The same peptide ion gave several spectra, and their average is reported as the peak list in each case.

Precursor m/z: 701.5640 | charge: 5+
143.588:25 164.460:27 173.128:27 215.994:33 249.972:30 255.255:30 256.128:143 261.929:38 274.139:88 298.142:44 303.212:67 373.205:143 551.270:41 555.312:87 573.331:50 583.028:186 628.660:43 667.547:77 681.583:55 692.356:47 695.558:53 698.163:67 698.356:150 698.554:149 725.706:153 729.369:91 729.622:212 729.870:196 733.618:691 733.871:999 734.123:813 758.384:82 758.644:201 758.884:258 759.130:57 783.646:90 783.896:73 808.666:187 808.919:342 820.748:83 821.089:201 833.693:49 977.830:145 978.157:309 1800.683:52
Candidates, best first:
1. SSVVTVPSSSLGTQTYIC[Carbamidomethyl]NVNHKPSNTKVDKR (60%)
Matched peaks: 256.13 b3-H2O | 274.14 b3 | 303.21 y2 | 373.21 b4 | 555.31 b6-H2O | 573.33 b6 | 698.16 parent-NH3(5+) | 698.36 parent-NH3(5+) 13C | 698.55 parent-NH3(5+) 13C2 | 820.75 b23(3+) | 821.09 b23(3+) 13C | 977.83 y26(3+) | 978.16 y26(3+) 13C

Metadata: Fragmentation technique: HCD.